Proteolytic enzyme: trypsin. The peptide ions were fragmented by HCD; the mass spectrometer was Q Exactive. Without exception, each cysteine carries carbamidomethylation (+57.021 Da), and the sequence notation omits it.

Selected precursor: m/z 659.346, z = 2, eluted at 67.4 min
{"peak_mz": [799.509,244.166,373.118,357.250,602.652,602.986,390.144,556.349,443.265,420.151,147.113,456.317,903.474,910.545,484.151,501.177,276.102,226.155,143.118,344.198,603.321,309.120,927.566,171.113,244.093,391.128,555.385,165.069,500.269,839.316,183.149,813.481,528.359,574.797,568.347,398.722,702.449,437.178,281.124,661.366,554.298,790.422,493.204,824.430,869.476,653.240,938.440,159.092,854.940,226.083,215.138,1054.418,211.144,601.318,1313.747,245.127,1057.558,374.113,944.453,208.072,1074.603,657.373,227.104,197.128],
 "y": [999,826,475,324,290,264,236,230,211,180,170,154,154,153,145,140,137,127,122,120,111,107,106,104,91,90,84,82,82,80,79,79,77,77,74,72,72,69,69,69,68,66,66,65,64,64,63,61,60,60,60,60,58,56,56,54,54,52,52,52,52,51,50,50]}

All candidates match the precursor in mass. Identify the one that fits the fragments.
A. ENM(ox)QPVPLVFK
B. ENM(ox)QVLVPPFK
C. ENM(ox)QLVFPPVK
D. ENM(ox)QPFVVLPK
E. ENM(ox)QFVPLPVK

D
For the b and y ions, the match counts are 7 for A, 6 for B, 6 for C, 11 for D and 7 for E.

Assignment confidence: 99%
Identified fragments: 147.11 y1, 183.15 internal-LP-CO, 211.14 internal-LP, 226.08 b2-H2O, 226.16 y2-H2O, 244.09 b2, 244.17 y2, 245.13 internal-PF, 276.10 internal-M(ox)Q, 344.20 internal-PFV, 357.25 y3, 373.12 b3-H2O, 390.14 internal-NM(ox)Q, 391.13 b3, 443.27 internal-PFVV, 456.32 y4, 501.18 b4-H2O, 555.39 y5, 556.35 internal-PFVVL, 702.45 y6, 799.51 y7, 910.55 y8-NH3, 927.57 y8, 1074.60 y9